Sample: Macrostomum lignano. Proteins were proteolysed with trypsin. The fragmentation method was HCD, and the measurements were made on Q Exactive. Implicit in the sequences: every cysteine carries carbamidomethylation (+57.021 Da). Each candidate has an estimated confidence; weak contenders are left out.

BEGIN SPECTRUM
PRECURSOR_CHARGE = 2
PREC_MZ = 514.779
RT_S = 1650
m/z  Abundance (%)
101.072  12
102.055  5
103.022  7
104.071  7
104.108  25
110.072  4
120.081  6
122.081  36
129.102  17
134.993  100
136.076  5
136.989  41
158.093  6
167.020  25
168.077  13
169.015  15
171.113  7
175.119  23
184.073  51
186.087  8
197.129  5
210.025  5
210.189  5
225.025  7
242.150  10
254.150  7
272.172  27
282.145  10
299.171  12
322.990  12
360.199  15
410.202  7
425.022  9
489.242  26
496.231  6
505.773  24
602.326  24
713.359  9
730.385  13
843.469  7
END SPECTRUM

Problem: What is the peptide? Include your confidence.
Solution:
#1 QGLQIEANR [99%]

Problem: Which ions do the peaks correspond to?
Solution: y4 (489.24); y5 (602.33); parent-18^2 (505.77); y1 (175.12); y3 (360.20); b2-18 (168.08); y6 (730.39); b3 (299.17); a1 (101.07); b3-17 (282.15); y6-17 (713.36); b2 (186.09); b4-17 (410.20); y7 (843.47); a2 (158.09); Imm-E (102.06)